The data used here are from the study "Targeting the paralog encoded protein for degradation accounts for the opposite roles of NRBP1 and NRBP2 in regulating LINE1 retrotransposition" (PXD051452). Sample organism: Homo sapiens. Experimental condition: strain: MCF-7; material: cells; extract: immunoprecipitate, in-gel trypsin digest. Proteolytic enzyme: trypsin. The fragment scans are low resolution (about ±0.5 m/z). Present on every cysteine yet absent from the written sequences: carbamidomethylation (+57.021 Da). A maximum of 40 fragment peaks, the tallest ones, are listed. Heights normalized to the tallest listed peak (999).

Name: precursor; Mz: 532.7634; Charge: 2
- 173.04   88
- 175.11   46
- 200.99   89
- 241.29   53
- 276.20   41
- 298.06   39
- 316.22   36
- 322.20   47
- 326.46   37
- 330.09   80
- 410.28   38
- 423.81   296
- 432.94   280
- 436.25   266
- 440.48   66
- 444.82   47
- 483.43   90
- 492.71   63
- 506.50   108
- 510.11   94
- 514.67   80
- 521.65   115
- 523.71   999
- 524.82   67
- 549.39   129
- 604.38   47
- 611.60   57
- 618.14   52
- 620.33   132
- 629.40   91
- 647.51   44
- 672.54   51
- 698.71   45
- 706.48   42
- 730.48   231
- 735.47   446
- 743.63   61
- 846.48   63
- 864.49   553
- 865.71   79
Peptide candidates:
- TVEWLNM(ox)R | 99%
Mods: oxidation on M7 | Molecular formula: C46H73N13O14S | Intensity explained: 62% | Bonds covered: 6 of 7 | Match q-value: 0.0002 | Precursor neutral mass: 1063.512 Da | Stretches of unproven order: T1-V2
Peaks accounted for: 175.11 is y1+, 322.20 is y2+, 436.25 is y3+, 549.39 is y4+, 735.47 is y5+, 864.49 is y6+, 432.94 is y6++, 330.09 is b3+, 629.40 is b5+, 846.48 is y6-H2O+, 423.81 is y6-H2O++, 523.71 is p-H2O++